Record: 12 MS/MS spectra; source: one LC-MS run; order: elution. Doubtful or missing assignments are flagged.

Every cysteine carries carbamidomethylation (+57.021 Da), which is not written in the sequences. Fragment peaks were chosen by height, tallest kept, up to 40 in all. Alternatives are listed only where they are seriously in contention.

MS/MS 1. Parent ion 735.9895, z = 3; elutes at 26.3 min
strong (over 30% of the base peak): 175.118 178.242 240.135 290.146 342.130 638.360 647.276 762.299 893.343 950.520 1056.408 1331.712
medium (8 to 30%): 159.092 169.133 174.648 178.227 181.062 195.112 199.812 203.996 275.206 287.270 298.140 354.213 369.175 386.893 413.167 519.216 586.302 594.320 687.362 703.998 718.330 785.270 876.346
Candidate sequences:
* KLEKQNS[Phospho]LEYMDQNDDR, probability 90%
From protein: Hepatic and glial cell adhesion molecule (Hepacam, Q640R3) | Taxon: Mus musculus
Identified fragments: 762.30 y6, 893.34 y7, 1056.41 y8, 290.15 y2, 647.28 y5, 175.12 y1, 519.22 y4

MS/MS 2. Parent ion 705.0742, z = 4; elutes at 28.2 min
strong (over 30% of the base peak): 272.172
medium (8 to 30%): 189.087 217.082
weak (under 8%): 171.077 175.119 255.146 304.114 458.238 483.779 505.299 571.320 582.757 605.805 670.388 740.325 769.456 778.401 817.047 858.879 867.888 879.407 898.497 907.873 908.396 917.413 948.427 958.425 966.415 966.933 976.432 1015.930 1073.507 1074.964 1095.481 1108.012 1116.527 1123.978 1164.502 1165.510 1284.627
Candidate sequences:
* SESGTNPREHS[Phospho]PSESEKEVVIADPR, probability 98%
From protein: Transcriptional repressor NF-X1 (Nfx1, B1AY10) | Taxon: Mus musculus
Identified fragments: 272.17 y2, 189.09 a2, 217.08 b2, 175.12 y1, 571.32 y5, 670.39 y6, 255.15 y2-NH3, 769.46 y7, 1164.50 b11-H3PO4, 958.43 b9, 582.76 b11-H3PO4^2+, 304.11 b3, 458.24 y4, 898.50 y8, 778.40 y14^2+, 1095.48 b10, 1123.98 b20^2+

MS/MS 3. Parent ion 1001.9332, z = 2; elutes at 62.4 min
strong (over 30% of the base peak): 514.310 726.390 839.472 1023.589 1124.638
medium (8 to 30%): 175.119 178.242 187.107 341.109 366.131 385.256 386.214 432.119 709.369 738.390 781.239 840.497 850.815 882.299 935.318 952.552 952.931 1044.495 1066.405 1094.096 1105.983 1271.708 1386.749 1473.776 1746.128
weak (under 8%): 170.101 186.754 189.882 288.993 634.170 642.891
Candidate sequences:
* S[Phospho]DSCSDFTAILPDKPNR, probability 65%
* SDS[Phospho]CSDFTAILPDKPNR, probability 30%
* SDSCS[Phospho]DFTAILPDKPNR, probability 5%
From protein: Regulator of G-protein signaling 8 (Rgs8, Q8BXT1) | Taxon: Mus musculus
Identified fragments (top candidate): 726.39 y6, 514.31 y4, 839.47 y7, 1023.59 y9, 1124.64 y10, 175.12 y1, 1271.71 y11, 386.21 y3, 952.55 y8, 1386.75 y12, 952.93 parent-H3PO4^2+, 1473.78 y13, 432.12 b4-H3PO4, 709.37 y6-NH3, 1066.41 b10-H3PO4, 882.30 b8-H3PO4, 781.24 b7-H3PO4, 634.17 b6-H3PO4

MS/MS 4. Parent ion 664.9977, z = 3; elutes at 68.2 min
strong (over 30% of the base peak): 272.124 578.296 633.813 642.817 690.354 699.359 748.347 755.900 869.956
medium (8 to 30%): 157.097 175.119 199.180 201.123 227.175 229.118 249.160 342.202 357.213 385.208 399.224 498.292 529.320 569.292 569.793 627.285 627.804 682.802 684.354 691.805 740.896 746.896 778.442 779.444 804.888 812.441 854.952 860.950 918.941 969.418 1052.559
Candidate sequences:
* GVDLLLEGVQGESS[Phospho]PTRR, probability 80%
* GVDLLLEGVQGES[Phospho]SPTRR, probability 15%
From protein: Ribosomal protein S6 kinase delta-1 (Rps6kc1, Q8BLK9) | Taxon: Mus musculus
Identified fragments (top candidate): 699.36 y13-H3PO4^2+, 272.12 b3, 755.90 y14-H3PO4^2+, 869.96 y16-H3PO4^2+, 642.82 y12-H3PO4^2+, 578.30 y11-H3PO4^2+, 748.35 y13^2+, 157.10 b2, 385.21 b4, 529.32 y4, 812.44 y15-H3PO4^2+, 175.12 y1, 627.29 y11^2+, 357.21 a4, 201.12 int DL-CO, 682.80 y12-H2O^2+, 399.22 int LEGV, 229.12 int DL, 860.95 b17-H3PO4^2+, 804.89 y14^2+, 342.20 int DLL, 969.42 y8, 199.18 int LL-CO, 918.94 y16^2+, 498.29 b5, 227.18 int LL, 691.81 y12^2+

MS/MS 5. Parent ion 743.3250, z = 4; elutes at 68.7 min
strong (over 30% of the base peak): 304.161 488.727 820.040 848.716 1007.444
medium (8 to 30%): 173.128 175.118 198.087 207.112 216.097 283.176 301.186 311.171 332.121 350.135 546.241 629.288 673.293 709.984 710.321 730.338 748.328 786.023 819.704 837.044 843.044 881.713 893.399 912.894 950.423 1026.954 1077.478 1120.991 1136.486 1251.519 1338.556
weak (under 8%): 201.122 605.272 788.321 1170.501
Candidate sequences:
* AGSIS[Phospho]TLDSLDFARYSDDGNRETDER, probability 15%
* AGSISTLDS[Phospho]LDFARYSDDGNRETDER, probability 15%
* AGSIST[Phospho]LDSLDFARYSDDGNRETDER, probability 10%
* AGSISTLDSLDFARYS[Phospho]DDGNRETDER, probability 10%
* something else, probability 50%
Identified fragments (top candidate): 304.16 y2, 1007.44 b10-H2O, 488.73 y8^2+, 546.24 y9^2+, 710.32 b7, 175.12 y1, 216.10 b3, 311.17 b4-H2O, 198.09 b3-H2O
Another precursor seems to contribute: FSDEGGYTCFFR (2+, m/z 743.31): 350.14 b3, 629.29 y4, 730.34 y5, 893.40 y6, 950.42 y7, 1136.49 y9, 1251.52 y10

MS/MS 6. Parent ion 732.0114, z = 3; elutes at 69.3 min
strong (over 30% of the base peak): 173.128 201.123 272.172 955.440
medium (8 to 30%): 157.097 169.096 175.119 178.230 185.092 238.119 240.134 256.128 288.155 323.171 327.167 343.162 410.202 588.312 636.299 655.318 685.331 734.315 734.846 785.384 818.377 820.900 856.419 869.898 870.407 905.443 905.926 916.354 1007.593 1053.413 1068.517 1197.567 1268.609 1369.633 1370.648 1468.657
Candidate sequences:
* SLSPAATVTAELHYEQGS[Phospho]PR, probability 99%
From protein: Phospholipid transfer protein C2CD2L (C2cd2l, Q80X80) | Taxon: Mus musculus
Identified fragments: 173.13 a2, 272.17 y2, 201.12 b2, 955.44 y8-H3PO4, 785.38 y14-H3PO4^2+, 240.13 int PAA, 818.38 y7-H3PO4, 175.12 y1, 820.90 y15-H3PO4^2+, 1068.52 y9-H3PO4, 169.10 int PA, 238.12 int SPA-H2O, 685.33 y12-H3PO4^2+, 870.41 y15^2+ isotope, 856.42 y16-H3PO4^2+, 185.09 int SP, 157.10 int SP-CO, 1053.41 y8, 256.13 int SPA, 288.16 b3, 916.35 y7, 869.90 y15^2+, 734.32 y12^2+, 655.32 y6-H3PO4, 1197.57 y10-H3PO4, 327.17 int SPAA, 1268.61 y11-H3PO4

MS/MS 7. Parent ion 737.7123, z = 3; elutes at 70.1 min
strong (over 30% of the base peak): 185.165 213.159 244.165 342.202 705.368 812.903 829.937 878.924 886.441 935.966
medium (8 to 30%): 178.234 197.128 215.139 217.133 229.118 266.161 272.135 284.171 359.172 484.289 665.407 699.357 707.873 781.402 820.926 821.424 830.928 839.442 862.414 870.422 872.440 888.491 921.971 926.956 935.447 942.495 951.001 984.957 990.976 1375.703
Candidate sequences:
* IVEIPFNS[Phospho]TNKYQLSIHK, probability 60%
* IVEIPFNST[Phospho]NKYQLSIHK, probability 25%
* something else, probability 15%
From protein: Sodium/potassium-transporting ATPase subunit alpha-1 (Atp1a1, Q8VDN2) | Taxon: Mus musculus
Identified fragments (top candidate): 185.17 a2, 829.94 y14-H3PO4^2+, 342.20 b3, 878.92 y14^2+, 213.16 b2, 284.17 y2, 229.12 int VE, 707.87 y12-H3PO4^2+, 266.16 y2-H2O, 926.96 y15-NH3^2+, 359.17 int PFN, 888.49 y7, 990.98 y16-H2O^2+, 781.40 y13-H3PO4^2+, 951.00 y16-H3PO4^2+, 484.29 y4

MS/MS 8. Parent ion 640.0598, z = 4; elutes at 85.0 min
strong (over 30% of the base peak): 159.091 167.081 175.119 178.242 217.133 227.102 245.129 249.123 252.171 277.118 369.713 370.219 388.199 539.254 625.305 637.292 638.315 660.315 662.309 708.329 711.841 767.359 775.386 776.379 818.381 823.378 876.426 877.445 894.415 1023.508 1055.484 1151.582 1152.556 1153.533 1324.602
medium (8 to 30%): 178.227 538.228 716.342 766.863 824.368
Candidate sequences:
* VHDEGVWALQVNDAFTHVYSGGR, probability 99%
From protein: WD repeat-containing protein 48 (Wdr48, Q8BH57) | Taxon: Mus musculus
Identified fragments: 1152.56 y21-NH3^2+, 767.36 y14-NH3^2+, 894.42 b8, 539.25 y5, 637.29 b6, 662.31 y12^2+, 823.38 b7, 711.84 y13^2+, 876.43 y8, 638.32 y6, 175.12 y1, 159.09 imm. W, 388.20 y7^2+, 775.39 y7, 1023.51 y9, 249.12 int FT, 538.23 b5, 766.86 y14-H2O^2+

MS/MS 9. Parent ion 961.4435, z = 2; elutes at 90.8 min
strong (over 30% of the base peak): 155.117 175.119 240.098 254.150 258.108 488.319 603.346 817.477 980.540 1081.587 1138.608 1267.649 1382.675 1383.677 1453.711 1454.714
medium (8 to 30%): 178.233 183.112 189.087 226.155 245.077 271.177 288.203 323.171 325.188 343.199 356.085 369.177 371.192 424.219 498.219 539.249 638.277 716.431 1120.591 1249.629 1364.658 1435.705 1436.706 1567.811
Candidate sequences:
* TSS[Phospho]IADEGTYTLDSILR, probability 90%
* TS[Phospho]SIADEGTYTLDSILR, probability 10%
From protein: Unconventional myosin-Va (Myo5a, Q99104) | Taxon: Mus musculus
Identified fragments (top candidate): 1138.61 y10, 488.32 y4, 1454.71 y13 isotope, 1453.71 y13, 1383.68 y12 isotope, 258.11 b3-H3PO4, 1382.68 y12, 1267.65 y11, 980.54 y8, 817.48 y7, 175.12 y1, 1081.59 y9, 603.35 y5, 716.43 y6, 371.19 b4-H3PO4, 189.09 b2, 288.20 y2, 1120.59 y10-H2O, 245.08 int DE, 1436.71 y13-H2O isotope, 1435.71 y13-H2O, 356.09 b3, 271.18 y2-NH3, 1364.66 y12-H2O

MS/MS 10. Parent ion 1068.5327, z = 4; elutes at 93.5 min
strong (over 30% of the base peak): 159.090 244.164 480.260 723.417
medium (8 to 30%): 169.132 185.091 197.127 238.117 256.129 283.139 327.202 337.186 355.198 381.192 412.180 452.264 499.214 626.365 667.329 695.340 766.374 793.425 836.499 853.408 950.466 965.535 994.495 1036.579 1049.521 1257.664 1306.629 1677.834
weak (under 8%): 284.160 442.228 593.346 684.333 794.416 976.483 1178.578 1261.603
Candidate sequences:
* VPSAPGQESPVPDTKSTPPTRNEPTT[Phospho]PSWLAEIPPWVPK, probability 30%
* VPSAPGQESPVPDTKST[Phospho]PPTRNEPTTPSWLAEIPPWVPK, probability 25%
* VPSAPGQESPVPDTKS[Phospho]TPPTRNEPTTPSWLAEIPPWVPK, probability 10%
* VPSAPGQESPVPDTKSTPPTRNEPTTPS[Phospho]WLAEIPPWVPK, probability 10%
* something else, probability 25%
Identified fragments (top candidate): 723.42 y6, 480.26 int PPWV, 244.16 y2, 159.09 imm. W, 1036.58 y9, 381.19 int PPW, 695.34 int PPTRNE, 1049.52 b11, 355.20 b4, 238.12 int PSA-H2O, 283.14 int PGQ, 950.47 b10, 499.21 int PGQES, 197.13 b2, 256.13 int PSA, 327.20 a4, 965.54 y8, 766.37 b8, 836.50 y7, 412.18 int PGQE, 185.09 int PS, 169.13 a2, 337.19 b4-H2O, 853.41 b9, 626.37 y5, 1178.58 b23-NH3^2+, 1261.60 b13, 684.33 int PSWLAE, 284.16 b3, 442.23 int PDTK

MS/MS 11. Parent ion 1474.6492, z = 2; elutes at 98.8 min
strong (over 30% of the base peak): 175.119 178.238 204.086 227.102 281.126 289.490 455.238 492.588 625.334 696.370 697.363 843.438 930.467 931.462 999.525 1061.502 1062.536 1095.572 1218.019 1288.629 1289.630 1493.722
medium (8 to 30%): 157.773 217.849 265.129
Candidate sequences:
* ASS[Phospho]PNSTVSNNSTEGFGGIMSFASSLYR, probability 30%
* ASSPNSTVSNNST[Phospho]EGFGGIMSFASSLYR, probability 15%
* ASSPNS[Phospho]TVSNNSTEGFGGIMSFASSLYR, probability 10%
* ASSPNSTVSNNS[Phospho]TEGFGGIMSFASSLYR, probability 10%
* something else, probability 35%
Identified fragments (top candidate): 1061.50 y9, 1289.63 y12 isotope, 1288.63 y12, 625.33 y5, 930.47 y8, 696.37 y6, 843.44 y7, 175.12 y1

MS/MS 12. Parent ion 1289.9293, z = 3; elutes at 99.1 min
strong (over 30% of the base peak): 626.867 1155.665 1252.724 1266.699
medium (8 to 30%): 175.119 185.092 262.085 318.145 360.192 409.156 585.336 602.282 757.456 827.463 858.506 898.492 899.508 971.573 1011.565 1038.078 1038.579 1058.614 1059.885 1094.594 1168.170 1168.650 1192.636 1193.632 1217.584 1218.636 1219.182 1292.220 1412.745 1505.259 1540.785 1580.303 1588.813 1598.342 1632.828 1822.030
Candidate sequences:
* TCFS[Phospho]PASDGS[Phospho]DFTFLRPLSVQQPSALALEPEALR, probability 60%
* TCFS[Phospho]PAS[Phospho]DGSDFTFLRPLSVQQPSALALEPEALR, probability 15%
* TCFSPAS[Phospho]DGS[Phospho]DFTFLRPLSVQQPSALALEPEALR, probability 10%
* something else, probability 15%
From protein: Protocadherin gamma-C5 (Pcdhgc5, Q91XW9) | Taxon: Mus musculus
Identified fragments (top candidate): 1266.70 y12, 585.34 y5, 262.09 b2, 1292.22 y23^2+, 175.12 y1, 1412.75 y26-H3PO4^2+, 1038.58 y19^2+ isotope, 898.49 y8, 1168.17 y21^2+, 827.46 y7, 409.16 b3, 1038.08 y19^2+, 1822.03 y17, 1011.57 y9

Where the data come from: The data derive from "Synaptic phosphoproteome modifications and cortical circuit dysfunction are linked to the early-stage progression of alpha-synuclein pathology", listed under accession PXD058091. Species of origin: Mus musculus. The sample: strain: C57; material: sensorimotor cortex homogenate; treatment: alpha-synuclein preformed fibrils; time: 3 months post-injection; extract: phosphopeptide enrichment (PolyMAC). Proteins were cut into peptides with trypsin. Instrument used: Orbitrap Fusion Lumos. Fragmentation used: HCD.